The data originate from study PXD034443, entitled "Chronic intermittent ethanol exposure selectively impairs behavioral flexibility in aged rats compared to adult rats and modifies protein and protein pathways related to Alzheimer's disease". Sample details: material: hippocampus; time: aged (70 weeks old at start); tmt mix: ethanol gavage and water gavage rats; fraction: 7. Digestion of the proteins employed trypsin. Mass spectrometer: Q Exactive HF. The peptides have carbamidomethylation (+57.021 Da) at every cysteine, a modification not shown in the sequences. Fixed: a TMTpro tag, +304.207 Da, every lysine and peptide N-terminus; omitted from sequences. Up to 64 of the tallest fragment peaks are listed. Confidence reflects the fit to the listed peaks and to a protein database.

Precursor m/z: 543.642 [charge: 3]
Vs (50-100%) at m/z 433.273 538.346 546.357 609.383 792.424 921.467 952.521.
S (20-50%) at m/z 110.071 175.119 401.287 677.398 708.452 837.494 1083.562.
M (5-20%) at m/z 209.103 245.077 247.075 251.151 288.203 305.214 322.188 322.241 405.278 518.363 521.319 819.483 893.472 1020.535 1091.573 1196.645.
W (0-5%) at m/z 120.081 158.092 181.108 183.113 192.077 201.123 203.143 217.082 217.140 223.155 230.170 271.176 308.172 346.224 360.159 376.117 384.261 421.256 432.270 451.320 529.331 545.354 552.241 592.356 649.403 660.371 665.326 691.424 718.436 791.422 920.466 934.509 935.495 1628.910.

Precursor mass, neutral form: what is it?
1627.904 Da [(m/z − 1.00728) × 3].

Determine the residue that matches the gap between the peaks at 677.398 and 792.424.
The step is 115.026; aspartate (D) has residue mass 115.027 and matches it.

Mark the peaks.
- 175.119: y1 +R
- 288.203: y2 +L
- 401.287: y3 +L
- 538.346: y4 +H
- 609.383: y5 +A
- 708.452: y6 +V
- 837.494: y7 +E
- 952.521: y8 +D
- 1083.562: y9 +M
- 1196.645: y10 +L
- 433.273: b1 +Q
- 546.357: b2 +L
- 677.398: b3 +M
- 792.424: b4 +D
- 921.467: b5 +E
- 1020.535: b6 +V
- 1091.573: b7 +A
- 158.092: y1-NH3
- 271.176: y2-NH3
- 384.261: y3-NH3
- 521.319: y4-NH3
- 592.356: y5-NH3
- 691.424: y6-NH3
- 819.483: y7-H2O
- 934.509: y8-H2O
- 935.495: y8-NH3
- 529.331: b2-NH3
- 660.371: b3-NH3
- 405.278: a1
- 518.363: a2
- 649.403: a3
- 893.472: a5
- 1628.910: parent
- 181.108: int(AH-CO)
- 209.103: int(AH)
- 217.082: int(DE-CO)
- 223.155: int(HL-CO)
- 245.077: int(DE)
- 247.075: int(MD)
- 251.151: int(HL)
- 308.172: int(VAH)
- 322.188: int(AHL)
- 360.159: int(LMD)
- 376.117: int(MDE)
- 421.256: int(VAHL)
- 110.071: immonium H
- 305.214: intact tag

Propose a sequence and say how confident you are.
QLMDEVAHLLR (0.99)

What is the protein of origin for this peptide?
Receptor-type tyrosine-protein phosphatase N2 (Ptprn2, Q63475), residues 517 to 527.

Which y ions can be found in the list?
y1, y2, y3, y4, y5, y6, y7, y8, y9 and y10.

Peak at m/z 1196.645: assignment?
Ion: y10. m/z: 1196.645. Corresponds to the last 10 residues (LMDEVAHLLR), charge 1+.